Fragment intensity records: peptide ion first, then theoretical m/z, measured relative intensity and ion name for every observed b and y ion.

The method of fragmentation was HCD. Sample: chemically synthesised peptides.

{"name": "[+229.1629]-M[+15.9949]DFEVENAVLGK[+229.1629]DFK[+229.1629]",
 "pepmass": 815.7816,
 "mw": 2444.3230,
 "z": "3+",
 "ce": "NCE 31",
 "ms2": {"376.276": [27, "y1"], "377.206": [10, "b1"], "492.233": [22, "b2"], "498.318": [10, "y4^2"], "523.344": [100, "y2"], "526.829": [42, "y5^2"], "583.371": [41, "y6^2"], "632.905": [15, "y7^2"], "638.371": [23, "y3"], "639.301": [5, "b3"], "668.424": [13, "y8^2"], "725.445": [24, "y9^2"], "768.344": [18, "b4"], "789.966": [20, "y10^2"], "839.501": [22, "y11^2"], "904.022": [13, "y12^2"], "904.487": [13, "b12^2"], "962.000": [34, "b13^2"], "977.556": [34, "y13^2"], "995.629": [4, "y4"], "996.455": [7, "b6"], "1035.070": [12, "y14^2"], "1052.651": [27, "y5"], "1110.497": [3, "b7"], "1165.734": [17, "y6"], "1181.535": [6, "b8"], "1264.803": [4, "y7"], "1280.603": [3, "b9"]}}

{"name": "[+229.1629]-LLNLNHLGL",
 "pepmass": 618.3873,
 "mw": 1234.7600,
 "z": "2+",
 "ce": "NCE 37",
 "ms2": {"132.102": [1, "y1"], "189.123": [3, "y2"], "302.207": [2, "y3"], "343.254": [10, "b1"], "439.266": [5, "y4"], "456.338": [9, "b2"], "467.787": [42, "b6^2"], "524.329": [4, "b7^2"], "552.840": [4, "b8^2"], "570.381": [27, "b3"], "683.465": [28, "b4"], "797.508": [100, "b5"], "934.567": [5, "b6"]}}

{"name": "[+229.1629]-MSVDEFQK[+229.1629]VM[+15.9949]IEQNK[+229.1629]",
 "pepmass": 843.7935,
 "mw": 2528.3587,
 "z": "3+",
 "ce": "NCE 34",
 "ms2": {"361.211": [50, "b1"], "376.276": [82, "y1"], "448.243": [36, "b2"], "490.319": [43, "y2"], "547.311": [18, "b3"], "618.377": [61, "y3"], "662.338": [86, "b4"], "712.386": [100, "b8^2"], "732.436": [7, "y8^2"], "747.420": [79, "y4"], "761.921": [79, "b9^2"], "791.381": [36, "b5"], "835.438": [32, "b10^2"], "860.504": [57, "y5"], "870.000": [11, "y10^2"], "891.980": [11, "b11^2"], "934.521": [18, "y11^2"], "938.449": [14, "b6"], "956.502": [7, "b12^2"], "992.035": [7, "y12^2"], "1007.539": [11, "y6"], "1020.531": [7, "b13^2"], "1041.569": [4, "y13^2"], "1066.508": [14, "b7"], "1077.552": [11, "b14^2"], "1085.085": [7, "y14^2"], "1106.608": [4, "y7"]}}

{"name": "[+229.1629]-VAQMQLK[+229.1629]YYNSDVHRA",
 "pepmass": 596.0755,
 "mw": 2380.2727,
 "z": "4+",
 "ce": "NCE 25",
 "ms2": {"241.645": [10, "y4^2"], "246.156": [5, "y2"], "342.675": [13, "y6^2"], "383.215": [15, "y3"], "399.696": [14, "y7^2"], "400.276": [8, "b2"], "481.228": [16, "y8^2"], "482.283": [15, "y4"], "528.334": [75, "b3"], "562.760": [9, "y9^2"], "574.976": [12, "y12^3"], "597.310": [23, "y5"], "629.391": [100, "b7^2"], "659.375": [33, "b4"], "684.342": [39, "y6"], "710.923": [53, "b8^2"], "741.389": [38, "y10^2"], "787.433": [16, "b5"], "792.455": [21, "b9^2"], "797.931": [36, "y11^2"], "849.476": [9, "b10^2"], "861.960": [16, "y12^2"], "950.506": [11, "b12^2"], "961.449": [19, "y8"], "1124.512": [14, "y9"]}}

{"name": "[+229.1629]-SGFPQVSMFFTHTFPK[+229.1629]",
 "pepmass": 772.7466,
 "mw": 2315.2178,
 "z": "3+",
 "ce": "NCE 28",
 "ms2": {"376.276": [16, "y1"], "429.755": [36, "y5^2"], "473.328": [100, "y2"], "480.279": [16, "y6^2"], "521.292": [15, "b3"], "553.813": [9, "y7^2"], "618.345": [6, "b4"], "620.397": [55, "y3"], "627.348": [7, "y8^2"], "692.868": [5, "y9^2"], "721.445": [58, "y4"], "736.384": [5, "y10^2"], "746.403": [8, "b5"], "798.398": [30, "b12^2"], "845.472": [9, "b6"], "848.921": [58, "b13^2"], "858.503": [21, "y5"], "898.474": [9, "y13^2"], "922.456": [23, "b14^2"], "932.504": [10, "b7"], "959.551": [17, "y6"], "1063.544": [15, "b8"], "1106.620": [11, "y7"], "1210.613": [12, "b9"], "1253.688": [5, "y8"], "1357.681": [11, "b10"], "1458.729": [17, "b11"]}}

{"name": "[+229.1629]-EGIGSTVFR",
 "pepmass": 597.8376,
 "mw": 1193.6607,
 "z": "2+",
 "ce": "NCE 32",
 "ms2": {"175.119": [100, "y1"], "322.187": [13, "y2"], "359.213": [50, "b1"], "416.234": [24, "b2"], "421.256": [6, "y3"], "522.303": [5, "y4"], "529.318": [27, "b3"], "586.340": [18, "b4"], "609.336": [5, "y5"], "666.357": [24, "y6"], "673.372": [21, "b5"], "774.419": [60, "b6"], "779.441": [7, "y7"], "836.462": [52, "y8"], "873.488": [51, "b7"], "1020.556": [28, "b8"]}}

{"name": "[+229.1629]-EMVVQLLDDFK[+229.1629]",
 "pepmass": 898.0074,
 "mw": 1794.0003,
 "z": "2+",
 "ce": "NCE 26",
 "ms2": {"359.213": [27, "b1"], "376.276": [22, "y1"], "490.253": [26, "b2"], "523.344": [100, "y2"], "589.322": [50, "b3"], "638.371": [50, "y3"], "688.390": [42, "b4"], "753.398": [25, "y4"], "816.449": [31, "b5"], "866.482": [30, "y5"], "929.533": [25, "b6"], "979.566": [19, "y6"], "1042.617": [14, "b7"], "1107.625": [18, "y7"], "1157.644": [23, "b8"], "1206.693": [20, "y8"], "1272.671": [33, "b9"], "1305.762": [8, "y9"], "1419.739": [5, "b10"], "1436.802": [8, "y10"]}}

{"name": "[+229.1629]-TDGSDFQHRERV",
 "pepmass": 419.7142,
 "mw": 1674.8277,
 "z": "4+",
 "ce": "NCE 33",
 "ms2": {"274.187": [5, "y2"], "324.510": [10, "y7^3"], "331.218": [38, "b1"], "348.699": [26, "y5^2"], "391.863": [6, "y9^3"], "403.230": [5, "y3"], "412.728": [30, "y6^2"], "446.245": [81, "b2"], "486.262": [100, "y7^2"], "503.266": [68, "b3"], "543.776": [84, "y8^2"], "587.292": [26, "y9^2"], "590.298": [12, "b4"], "615.802": [11, "y10^2"], "705.325": [15, "b5"]}}

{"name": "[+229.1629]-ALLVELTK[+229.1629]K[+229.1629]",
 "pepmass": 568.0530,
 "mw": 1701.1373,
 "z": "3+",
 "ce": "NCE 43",
 "ms2": {"301.207": [100, "b1"], "367.270": [8, "y2^2"], "376.276": [69, "y1"], "414.291": [86, "b2"], "417.794": [13, "y3^2"], "474.336": [35, "y4^2"], "527.375": [86, "b3"], "538.858": [20, "y5^2"], "588.392": [32, "y6^2"], "626.444": [40, "b4"], "644.934": [42, "y7^2"], "663.942": [9, "b8^2"], "701.476": [22, "y8^2"], "733.534": [13, "y2"], "755.486": [45, "b5"], "834.581": [23, "y3"], "868.570": [17, "b6"], "947.665": [12, "y4"], "969.618": [5, "b7"], "1076.708": [16, "y5"], "1175.776": [11, "y6"], "1288.860": [3, "y7"]}}

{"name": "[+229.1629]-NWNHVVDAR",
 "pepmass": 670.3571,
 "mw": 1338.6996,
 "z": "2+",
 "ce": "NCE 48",
 "ms2": {"175.119": [38, "y1"], "246.156": [100, "y2"], "344.213": [30, "b1"], "361.183": [3, "y3"], "391.201": [6, "b4^2"], "460.251": [2, "y4"], "530.292": [14, "b2"], "559.320": [3, "y5"], "644.335": [40, "b3"], "696.379": [3, "y6"], "781.394": [9, "b4"], "996.501": [2, "y8"]}}